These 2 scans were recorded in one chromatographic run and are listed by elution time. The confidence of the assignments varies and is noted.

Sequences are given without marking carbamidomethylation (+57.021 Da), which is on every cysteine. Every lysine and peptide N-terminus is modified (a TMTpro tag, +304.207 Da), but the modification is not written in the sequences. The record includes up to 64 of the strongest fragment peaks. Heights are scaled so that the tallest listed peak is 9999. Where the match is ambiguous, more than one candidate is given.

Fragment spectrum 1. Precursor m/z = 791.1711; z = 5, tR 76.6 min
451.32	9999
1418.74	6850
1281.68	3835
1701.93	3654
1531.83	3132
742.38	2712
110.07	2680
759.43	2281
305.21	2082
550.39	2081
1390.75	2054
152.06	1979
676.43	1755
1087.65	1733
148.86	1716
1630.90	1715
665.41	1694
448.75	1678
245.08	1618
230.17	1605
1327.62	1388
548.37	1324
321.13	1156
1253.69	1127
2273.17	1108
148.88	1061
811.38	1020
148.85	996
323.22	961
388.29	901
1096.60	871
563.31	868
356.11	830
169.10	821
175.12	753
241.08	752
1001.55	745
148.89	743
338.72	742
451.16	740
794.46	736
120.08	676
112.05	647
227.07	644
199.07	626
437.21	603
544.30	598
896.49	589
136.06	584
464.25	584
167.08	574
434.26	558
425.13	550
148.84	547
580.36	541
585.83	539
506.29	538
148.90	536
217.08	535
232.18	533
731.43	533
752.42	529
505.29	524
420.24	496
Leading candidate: unknown

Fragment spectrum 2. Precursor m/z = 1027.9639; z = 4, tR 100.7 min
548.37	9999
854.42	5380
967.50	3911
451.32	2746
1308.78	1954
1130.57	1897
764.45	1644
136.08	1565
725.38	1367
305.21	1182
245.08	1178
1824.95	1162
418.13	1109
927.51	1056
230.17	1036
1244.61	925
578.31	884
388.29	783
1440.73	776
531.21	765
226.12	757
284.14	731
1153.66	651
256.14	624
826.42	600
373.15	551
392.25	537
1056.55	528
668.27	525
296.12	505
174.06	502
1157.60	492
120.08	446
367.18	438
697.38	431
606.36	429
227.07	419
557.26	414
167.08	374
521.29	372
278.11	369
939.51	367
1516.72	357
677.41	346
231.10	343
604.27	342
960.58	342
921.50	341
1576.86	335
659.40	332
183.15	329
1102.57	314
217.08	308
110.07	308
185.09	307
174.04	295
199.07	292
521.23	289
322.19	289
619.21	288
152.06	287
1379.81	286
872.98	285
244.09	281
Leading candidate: SEGFELYNNSAQN(deam)GS(ph)PESPQM(ox)PWTEYSEPK
Confidence: fair
Assignments: 451.32: y1, 548.37: y2, 677.41: y3, 764.45: y4, 927.51: y5, 1056.55: y6, 1157.60: y7, 1440.73: y9, 392.25: b1, 521.29: b2, 578.31: b3, 725.38: b4, 854.42: b5, 967.50: b6, 1130.57: b7, 1244.61: b8, 1516.72: b11, 659.40: y3-H2O, 697.38: a4, 826.42: a5, 939.51: a6, 1102.57: a7, 167.08: int. SP-H2O, 185.09: int. SP, 199.07: int. ES-H2O, 217.08: int. ES, 226.12: int. PQ, 231.10: int. TE, 244.09: int. QN(deam), 256.14: int. PW-CO, 278.11: int. YN, 284.14: int. PW, 373.15: int. PQM(ox), 120.08: imm(F), 136.08: imm(Y), 305.21: intact tag

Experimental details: Sampled organism(s): Mus musculus. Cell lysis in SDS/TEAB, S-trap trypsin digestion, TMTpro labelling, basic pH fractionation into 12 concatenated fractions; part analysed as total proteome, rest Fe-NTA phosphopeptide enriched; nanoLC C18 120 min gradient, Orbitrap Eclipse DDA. For digestion, trypsin was used.